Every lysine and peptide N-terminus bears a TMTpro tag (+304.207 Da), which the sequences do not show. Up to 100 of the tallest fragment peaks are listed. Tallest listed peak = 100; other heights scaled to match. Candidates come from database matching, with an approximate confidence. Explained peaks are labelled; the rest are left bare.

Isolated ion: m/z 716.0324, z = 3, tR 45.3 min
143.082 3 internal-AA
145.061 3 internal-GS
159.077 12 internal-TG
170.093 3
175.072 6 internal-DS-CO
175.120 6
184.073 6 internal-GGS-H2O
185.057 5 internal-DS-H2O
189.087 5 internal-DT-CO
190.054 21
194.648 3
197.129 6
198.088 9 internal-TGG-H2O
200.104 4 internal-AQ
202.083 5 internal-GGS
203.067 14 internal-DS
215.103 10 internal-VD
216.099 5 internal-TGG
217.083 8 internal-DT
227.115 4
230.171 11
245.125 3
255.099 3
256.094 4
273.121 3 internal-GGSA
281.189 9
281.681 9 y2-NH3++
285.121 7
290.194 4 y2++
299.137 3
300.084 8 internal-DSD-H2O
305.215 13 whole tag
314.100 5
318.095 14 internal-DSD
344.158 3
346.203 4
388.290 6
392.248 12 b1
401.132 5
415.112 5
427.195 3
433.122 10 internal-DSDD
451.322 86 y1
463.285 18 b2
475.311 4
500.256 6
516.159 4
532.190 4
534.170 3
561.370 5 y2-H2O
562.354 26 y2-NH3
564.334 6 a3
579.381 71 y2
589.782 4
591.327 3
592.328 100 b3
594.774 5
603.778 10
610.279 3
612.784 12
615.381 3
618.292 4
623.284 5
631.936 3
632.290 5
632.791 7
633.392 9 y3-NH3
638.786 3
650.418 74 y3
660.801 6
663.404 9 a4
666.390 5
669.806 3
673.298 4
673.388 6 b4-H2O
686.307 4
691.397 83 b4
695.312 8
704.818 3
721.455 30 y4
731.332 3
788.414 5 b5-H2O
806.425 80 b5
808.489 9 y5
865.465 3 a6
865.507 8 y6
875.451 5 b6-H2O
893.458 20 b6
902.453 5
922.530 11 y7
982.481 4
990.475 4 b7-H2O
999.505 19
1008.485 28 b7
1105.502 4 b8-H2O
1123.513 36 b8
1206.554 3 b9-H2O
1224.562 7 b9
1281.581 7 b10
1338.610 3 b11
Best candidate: SAEVDSDDTGGSAAQK (secure, 99%)
Formula: C75[13C]14H146N20[15N]4O36
Monoisotopic mass: 2145.0683 Da
Mass error: +3.3 ppm
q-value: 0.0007
Protein's organism: Mus musculus
Observed mass: 2145.075 Da
Order not fixed by the main ion series: none

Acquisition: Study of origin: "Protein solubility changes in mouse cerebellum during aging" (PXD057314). Sample origin: Mus musculus. Experimental condition: run type: fraction series; material: cerebellum; fraction: 30. Protease used: trypsin. Data were collected with HCD fragmentation on Orbitrap Exploris 480.